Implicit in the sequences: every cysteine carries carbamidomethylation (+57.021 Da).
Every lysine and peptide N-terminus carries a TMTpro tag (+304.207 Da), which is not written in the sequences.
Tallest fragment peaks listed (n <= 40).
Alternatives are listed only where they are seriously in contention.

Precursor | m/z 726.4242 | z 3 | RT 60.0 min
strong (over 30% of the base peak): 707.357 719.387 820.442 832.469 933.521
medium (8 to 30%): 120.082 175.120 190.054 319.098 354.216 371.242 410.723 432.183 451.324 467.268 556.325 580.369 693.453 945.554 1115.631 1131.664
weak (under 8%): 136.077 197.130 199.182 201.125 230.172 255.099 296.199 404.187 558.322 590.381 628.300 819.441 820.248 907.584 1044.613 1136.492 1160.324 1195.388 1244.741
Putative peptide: TEGDLLLSVLLYGQPVR
Assignment confidence: 99%
Modified residues: only the fixed ones
Elemental formula: C93[13C]7H166N22[15N]2O29
Error: +3.7 ppm
Share of listed intensity explained: 67%
Bond coverage: 11 of 16
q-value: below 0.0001
Organism: Mus musculus
Neutral mass: 2176.251 Da
Order taken from the database: T1-D4, G13-Q14, P15-V16
Matched peaks: 136.077 imm Y, 175.120 y1, 197.130 int. PV, 201.125 int. LS, 354.216 y3-NH3, 371.242 y3, 556.325 y5, 707.357 b4, 719.387 y6, 820.442 b5, 832.469 y7, 933.521 b6, 945.554 y8, 1044.613 y9, 1115.631 b8-H2O, 1131.664 y10, 1244.741 y11

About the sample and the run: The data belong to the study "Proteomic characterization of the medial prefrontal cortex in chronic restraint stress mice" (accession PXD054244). Species of origin: Mus musculus. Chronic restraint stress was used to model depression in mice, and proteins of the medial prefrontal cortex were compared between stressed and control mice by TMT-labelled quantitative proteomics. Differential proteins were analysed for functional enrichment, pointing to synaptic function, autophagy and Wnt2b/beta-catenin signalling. Sample details: material: medial prefrontal cortex. The protease here was trypsin. Mass spectrometer: Orbitrap Fusion Lumos.